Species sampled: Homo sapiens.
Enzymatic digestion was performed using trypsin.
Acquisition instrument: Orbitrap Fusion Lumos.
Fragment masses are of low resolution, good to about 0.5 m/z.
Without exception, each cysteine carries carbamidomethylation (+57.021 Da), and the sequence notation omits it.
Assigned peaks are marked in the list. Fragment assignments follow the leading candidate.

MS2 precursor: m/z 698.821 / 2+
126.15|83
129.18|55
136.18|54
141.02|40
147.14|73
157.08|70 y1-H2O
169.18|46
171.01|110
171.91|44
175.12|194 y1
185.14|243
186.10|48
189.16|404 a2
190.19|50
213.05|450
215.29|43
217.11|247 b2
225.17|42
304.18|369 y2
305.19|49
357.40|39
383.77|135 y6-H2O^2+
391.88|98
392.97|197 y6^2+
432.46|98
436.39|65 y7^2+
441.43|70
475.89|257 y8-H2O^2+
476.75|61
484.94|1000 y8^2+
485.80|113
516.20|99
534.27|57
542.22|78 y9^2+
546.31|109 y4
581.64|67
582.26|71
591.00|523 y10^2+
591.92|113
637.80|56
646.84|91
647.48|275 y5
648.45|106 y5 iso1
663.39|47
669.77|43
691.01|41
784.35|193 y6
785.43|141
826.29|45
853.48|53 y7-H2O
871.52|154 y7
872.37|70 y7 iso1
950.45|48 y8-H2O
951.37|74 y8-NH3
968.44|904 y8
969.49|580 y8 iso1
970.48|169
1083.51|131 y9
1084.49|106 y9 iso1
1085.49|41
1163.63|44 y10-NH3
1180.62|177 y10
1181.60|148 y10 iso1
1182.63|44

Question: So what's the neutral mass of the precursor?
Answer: Take the m/z, subtract 1.00728, multiply what remains by 2, and you get 1395.627 Da.

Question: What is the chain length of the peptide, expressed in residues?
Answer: Peptide length = 12 residues.

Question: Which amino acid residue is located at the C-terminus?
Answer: R, arginine.

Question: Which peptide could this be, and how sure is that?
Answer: SEPDPSHTLEER
Estimated confidence: 0.99